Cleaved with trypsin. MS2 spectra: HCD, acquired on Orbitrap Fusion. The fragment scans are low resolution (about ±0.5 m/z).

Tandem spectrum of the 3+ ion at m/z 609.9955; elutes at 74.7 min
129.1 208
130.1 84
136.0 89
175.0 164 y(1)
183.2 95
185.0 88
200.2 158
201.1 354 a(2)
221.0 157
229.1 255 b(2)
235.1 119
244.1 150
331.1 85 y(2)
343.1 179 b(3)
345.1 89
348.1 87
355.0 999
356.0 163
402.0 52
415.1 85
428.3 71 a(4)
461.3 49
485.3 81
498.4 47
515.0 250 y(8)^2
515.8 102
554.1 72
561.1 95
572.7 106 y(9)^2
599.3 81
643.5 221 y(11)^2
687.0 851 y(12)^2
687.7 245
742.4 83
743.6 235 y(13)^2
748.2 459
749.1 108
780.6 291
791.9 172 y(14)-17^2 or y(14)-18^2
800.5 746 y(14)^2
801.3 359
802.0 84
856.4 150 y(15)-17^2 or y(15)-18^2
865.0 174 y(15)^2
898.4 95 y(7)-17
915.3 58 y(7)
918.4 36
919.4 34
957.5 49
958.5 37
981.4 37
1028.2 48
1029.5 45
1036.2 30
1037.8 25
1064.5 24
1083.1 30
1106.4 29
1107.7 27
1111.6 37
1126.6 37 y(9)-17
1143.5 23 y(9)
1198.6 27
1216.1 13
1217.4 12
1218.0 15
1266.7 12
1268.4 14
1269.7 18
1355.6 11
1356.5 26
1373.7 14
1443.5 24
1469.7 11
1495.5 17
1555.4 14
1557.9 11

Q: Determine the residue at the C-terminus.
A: Arginine (R)

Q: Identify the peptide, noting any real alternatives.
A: VENISAADIAEVVWRR
Match probability: 0.99
Close rivals: nothing close